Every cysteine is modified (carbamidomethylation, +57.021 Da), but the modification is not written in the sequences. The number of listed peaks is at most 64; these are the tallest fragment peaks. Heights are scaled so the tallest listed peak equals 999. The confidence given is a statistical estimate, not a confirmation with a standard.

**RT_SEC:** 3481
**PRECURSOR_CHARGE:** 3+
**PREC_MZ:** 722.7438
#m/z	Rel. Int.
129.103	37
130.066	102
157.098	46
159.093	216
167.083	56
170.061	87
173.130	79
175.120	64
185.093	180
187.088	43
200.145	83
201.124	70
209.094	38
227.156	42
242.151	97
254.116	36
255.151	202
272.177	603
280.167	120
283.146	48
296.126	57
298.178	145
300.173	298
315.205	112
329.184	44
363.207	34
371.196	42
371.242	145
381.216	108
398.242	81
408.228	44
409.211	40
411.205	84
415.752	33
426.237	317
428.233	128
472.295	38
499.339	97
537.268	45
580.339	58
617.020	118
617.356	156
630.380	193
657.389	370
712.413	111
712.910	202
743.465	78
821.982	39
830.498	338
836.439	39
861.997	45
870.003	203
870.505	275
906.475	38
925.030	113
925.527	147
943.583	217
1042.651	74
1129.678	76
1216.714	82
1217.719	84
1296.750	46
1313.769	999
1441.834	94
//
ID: WLQPSLQPSSVISIMKPVR
P(correct): 0.99
Modifications: none
Chemical formula: C99H164N26O26S
Calculated mass: 2165.2031 Da
Intensity explained: 80%
Cleavages seen: 14 of 18
Peptide ends: one end was not made by the enzyme
Peak identities: 157.098 int(PS-CO) | 159.093 immonium W | 167.083 int(PS-H2O) | 173.130 int(SL-CO) | 175.120 y1 | 185.093 int(PS) | 201.124 int(SL) | 242.151 int(LQ) | 272.177 a2 | 280.167 int(PSL-H2O) | 298.178 int(PSL) | 300.173 b2 | 329.184 int(SLQ) | 371.196 int(PSSV) | 371.242 y3 | 411.205 b3-NH3 | 415.752 y7^2 | 426.237 int(LQPS) | 428.233 b3 | 472.295 y8^2 | 499.339 y4 | 580.339 y16^3 | 630.380 y5 | 657.389 y12^2 | 712.413 y13-H2O^2 | 712.910 y13-NH3^2 | 743.465 y6 | 830.498 y7 | 836.439 b7-NH3 | 870.003 y16^2 | 870.505 y16^2 M+1 | 925.030 y17-H2O^2 | 925.527 y17-NH3^2 | 943.583 y8 | 1042.651 y9 | 1129.678 y10 | 1216.714 y11 | 1217.719 y11 M+1 | 1296.750 y12-NH3 | 1313.769 y12 | 1441.834 y13

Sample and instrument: Enzymatic digestion was performed using trypsin. Instrument = Orbitrap Exploris 480; fragmentation = HCD.